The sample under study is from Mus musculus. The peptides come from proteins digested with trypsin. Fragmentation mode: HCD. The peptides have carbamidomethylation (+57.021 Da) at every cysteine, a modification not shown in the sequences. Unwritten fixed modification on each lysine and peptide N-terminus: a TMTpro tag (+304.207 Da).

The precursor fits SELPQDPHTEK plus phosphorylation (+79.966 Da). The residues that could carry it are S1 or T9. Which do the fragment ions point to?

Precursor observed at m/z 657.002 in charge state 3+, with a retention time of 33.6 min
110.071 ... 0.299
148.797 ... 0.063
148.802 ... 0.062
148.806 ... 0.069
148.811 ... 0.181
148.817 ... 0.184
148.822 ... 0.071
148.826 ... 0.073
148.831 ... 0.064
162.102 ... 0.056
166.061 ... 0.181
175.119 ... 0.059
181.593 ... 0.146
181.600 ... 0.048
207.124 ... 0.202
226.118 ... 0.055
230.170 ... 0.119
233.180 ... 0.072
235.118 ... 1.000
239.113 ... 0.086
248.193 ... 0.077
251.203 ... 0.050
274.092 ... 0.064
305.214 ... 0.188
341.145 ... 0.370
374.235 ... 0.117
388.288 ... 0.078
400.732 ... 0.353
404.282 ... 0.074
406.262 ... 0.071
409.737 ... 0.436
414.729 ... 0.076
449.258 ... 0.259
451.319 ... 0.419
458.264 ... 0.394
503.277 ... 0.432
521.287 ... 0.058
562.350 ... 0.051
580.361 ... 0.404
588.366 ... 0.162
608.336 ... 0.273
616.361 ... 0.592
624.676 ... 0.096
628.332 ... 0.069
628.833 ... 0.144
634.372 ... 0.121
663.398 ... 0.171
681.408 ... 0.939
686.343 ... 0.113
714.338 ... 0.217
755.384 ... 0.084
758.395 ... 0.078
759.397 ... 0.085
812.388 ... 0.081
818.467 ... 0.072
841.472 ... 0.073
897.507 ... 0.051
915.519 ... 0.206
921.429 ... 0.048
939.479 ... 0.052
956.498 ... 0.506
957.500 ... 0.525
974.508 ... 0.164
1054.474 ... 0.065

Placement on S1 fits y4++ at 409.737, y5++ at 458.264 and y3+ at 681.408; placement on T9 does not. Position of the modification: S1. Written out: S[Phospho]ELPQDPHTEK.

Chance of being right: 99%
Annotated peaks: 235.118 -> internal PH, 681.408 -> y3+, 616.361 -> b3-H3PO4+, 957.500 -> b6-H3PO4+ M+1, 956.498 -> b6-H3PO4+, 409.737 -> y4++, 503.277 -> b2-H3PO4+, 451.319 -> y1+, 580.361 -> y2+, 458.264 -> y5++, 341.145 -> internal PQD, 400.732 -> y4-H2O++, 110.071 -> immonium H, 449.258 -> y5-H2O++, 714.338 -> b3+, 915.519 -> y5+, 207.124 -> internal PH-CO, 305.214 -> tag ion, 663.398 -> y3-H2O+, 686.343 -> a3+, 239.113 -> internal HT, 841.472 -> b5-H3PO4+, 818.467 -> y4+, 628.332 -> y8++, 1054.474 -> b6+, 226.118 -> internal PQ, 562.350 -> y2-H2O+, 897.507 -> y5-H2O+